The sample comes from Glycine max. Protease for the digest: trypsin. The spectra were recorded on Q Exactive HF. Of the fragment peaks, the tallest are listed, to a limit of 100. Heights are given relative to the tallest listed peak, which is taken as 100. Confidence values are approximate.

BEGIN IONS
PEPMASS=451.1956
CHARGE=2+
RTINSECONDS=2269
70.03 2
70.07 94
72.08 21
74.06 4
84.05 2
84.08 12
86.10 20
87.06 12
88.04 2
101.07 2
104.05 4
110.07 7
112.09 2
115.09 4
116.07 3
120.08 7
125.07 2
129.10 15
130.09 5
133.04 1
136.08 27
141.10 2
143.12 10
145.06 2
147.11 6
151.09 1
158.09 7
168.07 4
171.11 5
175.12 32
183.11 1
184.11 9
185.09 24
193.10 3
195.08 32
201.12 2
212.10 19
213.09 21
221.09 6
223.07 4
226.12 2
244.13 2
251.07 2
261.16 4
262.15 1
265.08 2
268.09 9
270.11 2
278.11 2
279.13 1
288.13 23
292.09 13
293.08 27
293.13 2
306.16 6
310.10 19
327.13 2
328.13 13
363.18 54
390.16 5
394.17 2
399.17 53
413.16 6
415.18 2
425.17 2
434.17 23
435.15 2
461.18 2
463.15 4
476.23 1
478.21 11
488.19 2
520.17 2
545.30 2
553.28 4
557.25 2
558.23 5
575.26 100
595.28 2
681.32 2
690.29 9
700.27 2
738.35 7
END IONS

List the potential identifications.
  NPDPDGMR (high, 99%)

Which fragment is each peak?
575.26,y5
70.07,Imm-P
363.18,y3
175.12,y1
195.08,b2-NH3
185.09,int. PD-CO
288.13,y5^2
213.09,int. PD
212.10,b2
310.10,b3-NH3
87.06,a1
478.21,y4
184.11,a2
690.29,y6
158.09,y1-NH3
306.16,y2
558.23,y5-NH3
104.05,Imm-M
394.17,y7^2
112.09,Imm-R-NH3
270.11,int. PDG
557.25,y5-H2O
88.04,Imm-D
461.18,y4-NH3
327.13,b3
425.17,int. PDPD
279.13,y5-H2O^2

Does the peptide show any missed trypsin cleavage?
No missed sites.